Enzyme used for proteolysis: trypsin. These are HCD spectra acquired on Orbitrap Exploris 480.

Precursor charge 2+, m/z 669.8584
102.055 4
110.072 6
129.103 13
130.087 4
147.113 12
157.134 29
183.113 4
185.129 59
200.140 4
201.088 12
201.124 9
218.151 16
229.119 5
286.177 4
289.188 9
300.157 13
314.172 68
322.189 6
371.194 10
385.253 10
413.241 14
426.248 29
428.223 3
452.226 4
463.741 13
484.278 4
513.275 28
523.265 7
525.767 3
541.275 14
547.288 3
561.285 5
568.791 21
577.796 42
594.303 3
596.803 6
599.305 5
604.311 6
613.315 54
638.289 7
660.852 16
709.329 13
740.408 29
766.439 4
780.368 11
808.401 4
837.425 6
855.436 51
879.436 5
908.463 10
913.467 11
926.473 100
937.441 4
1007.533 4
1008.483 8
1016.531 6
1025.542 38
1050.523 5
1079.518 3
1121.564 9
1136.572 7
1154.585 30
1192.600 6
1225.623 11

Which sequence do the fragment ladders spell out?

Neutral precursor mass: 1337.702 Da, from m/z 669.8584 at charge 2+.

The y ions, taken from the C-terminus, build up from water plus a proton (19.018):
y1 147.113: +128.095 = K
y2 218.151: +71.038 = A
y3 289.188: +71.037 = A
y4 426.248: +137.060 = H
y5 541.275: +115.027 = D
y7 740.408: +199.133 = a gap that may be A + K (this step gives no order)
y8 855.436: +115.028 = D
y9 926.473: +71.037 = A
y10 1025.542: +99.069 = V
y11 1154.585: +129.043 = E
y12 1225.623: +71.038 = A
Gap between the last y ion and the whole peptide (MH+): 113.09 = L/I

From the N-terminus, the b series, with one proton (1.007) as its origin:
b2 185.129: +184.122 = a gap that may be A + L/I (this step gives no order)
b3 314.172: +129.043 = E
b4 413.241: +99.069 = V
b5 484.278: +71.037 = A
b6 599.305: +115.027 = D
b? 913.467: +314.162 = a gap that may be K + W (this step gives no order)
b? 1050.523: +137.056 = H
b? 1121.564: +71.041 = A
b? 1192.600: +71.036 = A
Taking water and the last b ion from MH+ leaves 128.10 = K

Result: LAEVAD[199.133]DHAAK, incomplete where a mass is shown. I and L are not distinguished.

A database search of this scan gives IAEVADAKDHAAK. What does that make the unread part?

199.133 Da is AK, whose residues add up to 199.132.
Whole peptide: calculated 1337.694 Da, measured 1337.702.

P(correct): 99%
Fragment annotation: 102.055: imm(E), 110.072: imm(H), 129.103: y1-H2O, 130.087: y1-NH3, 147.113: y1, 157.134: a2, 185.129: b2, 200.140: y2-H2O, 201.088: internal AE, 201.124: y2-NH3, 218.151: y2, 229.119: internal EV, 286.177: a3, 289.188: y3, 300.157: internal AEV, 314.172: b3, 371.194: internal AEVA, 413.241: b4, 426.248: y4, 428.223: y8++, 452.226: internal AKDH, 463.741: y9++, 484.278: b5, 513.275: y10++, 523.265: y5-H2O, 525.767: b10++, 541.275: y5, 561.285: b11++, 568.791: y11-H2O++, 577.796: y11++, 596.803: b12++, 599.305: b6, 604.311: y12-H2O++, 613.315: y12++, 660.852: parent-H2O++, 740.408: y7, 837.425: y8-H2O, 855.436: y8, 908.463: y9-H2O, 913.467: b9, 926.473: y9, 1007.533: y10-H2O, 1025.542: y10, 1050.523: b10, 1121.564: b11, 1136.572: y11-H2O, 1154.585: y11, 1192.600: b12, 1225.623: y12